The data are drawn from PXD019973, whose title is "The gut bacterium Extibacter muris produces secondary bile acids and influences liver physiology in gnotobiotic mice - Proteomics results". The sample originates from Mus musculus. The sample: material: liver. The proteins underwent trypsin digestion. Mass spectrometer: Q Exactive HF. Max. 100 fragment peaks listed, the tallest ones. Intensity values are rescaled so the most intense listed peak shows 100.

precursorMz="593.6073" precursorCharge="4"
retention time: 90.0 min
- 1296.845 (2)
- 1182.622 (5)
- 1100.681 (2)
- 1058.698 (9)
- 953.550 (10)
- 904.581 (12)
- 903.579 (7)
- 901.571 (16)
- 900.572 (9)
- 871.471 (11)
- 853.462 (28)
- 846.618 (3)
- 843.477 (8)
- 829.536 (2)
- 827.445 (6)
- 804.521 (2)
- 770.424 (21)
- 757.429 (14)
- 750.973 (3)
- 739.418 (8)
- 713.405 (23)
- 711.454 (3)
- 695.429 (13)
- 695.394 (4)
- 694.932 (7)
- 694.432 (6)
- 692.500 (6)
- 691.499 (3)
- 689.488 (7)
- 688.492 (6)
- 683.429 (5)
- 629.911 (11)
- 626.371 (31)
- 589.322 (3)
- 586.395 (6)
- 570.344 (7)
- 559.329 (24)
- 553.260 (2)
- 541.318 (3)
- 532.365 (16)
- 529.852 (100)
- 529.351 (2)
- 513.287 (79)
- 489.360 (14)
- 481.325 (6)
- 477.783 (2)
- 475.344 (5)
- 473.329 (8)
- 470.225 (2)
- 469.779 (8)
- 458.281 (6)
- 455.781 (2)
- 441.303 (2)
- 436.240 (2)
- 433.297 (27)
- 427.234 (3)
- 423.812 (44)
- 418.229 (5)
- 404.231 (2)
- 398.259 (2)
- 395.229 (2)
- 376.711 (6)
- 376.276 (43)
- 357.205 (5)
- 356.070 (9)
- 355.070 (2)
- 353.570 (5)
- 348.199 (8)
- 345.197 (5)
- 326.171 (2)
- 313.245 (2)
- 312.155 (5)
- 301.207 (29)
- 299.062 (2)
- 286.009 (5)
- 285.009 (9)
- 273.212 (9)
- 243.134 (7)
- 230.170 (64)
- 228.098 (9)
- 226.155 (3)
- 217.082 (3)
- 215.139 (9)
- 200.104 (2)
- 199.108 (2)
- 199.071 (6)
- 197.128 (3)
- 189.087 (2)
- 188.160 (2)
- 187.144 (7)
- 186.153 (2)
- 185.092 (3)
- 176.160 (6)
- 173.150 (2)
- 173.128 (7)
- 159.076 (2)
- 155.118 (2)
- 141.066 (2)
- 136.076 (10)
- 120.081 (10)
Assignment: (tmt)-APDLSGTLESIPDK(tmt)LK(tmt), probability 0.99
Modified residues: a TMT 6/10/11-plex tag on the N-terminus, a TMT 6/10/11-plex tag on K14 and a TMT 6/10/11-plex tag on K16
Precursor error: +0.9 ppm
Matched intensity: 63%
Bond coverage: 15 of 15
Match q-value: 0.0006
From protein: Apolipoprotein C-I (Apoc1, P34928)
Protein positions: 27-42
Measured neutral mass: 2370.400 Da
Order not shown by the fragments: none
Annotation: int GT-18 at 141.066; int GT at 159.076; int TL-28 at 187.144; int ES-28 at 189.087; int TL-18 at 197.128; int ES-18 at 199.071; int TL at 215.139; int ES at 217.082; cleaved tag at 230.170; int LE at 243.134; a1 at 273.212; b1 at 301.207; int PDL at 326.171; y5^3 at 353.570; y1 at 376.276; b2 at 398.259; y3^2 at 423.812; int PDLSG at 470.225; y4^2 at 481.325; y2 at 489.360; b3 at 513.287; y5^2 at 529.852; int PDK(tmt) at 570.344; y6^2 at 586.395; b4 at 626.371; y7^2 at 629.911; int IPDK(tmt) at 683.429; y8^2 at 694.432; y8^2 13C at 694.932; b5-18 at 695.394; b5 at 713.405; y9^2 at 750.973; b6 at 770.424; a7 at 843.477; y3 at 846.618; b7-18 at 853.462; b7 at 871.471; y5 at 1058.698; b10-18 at 1182.622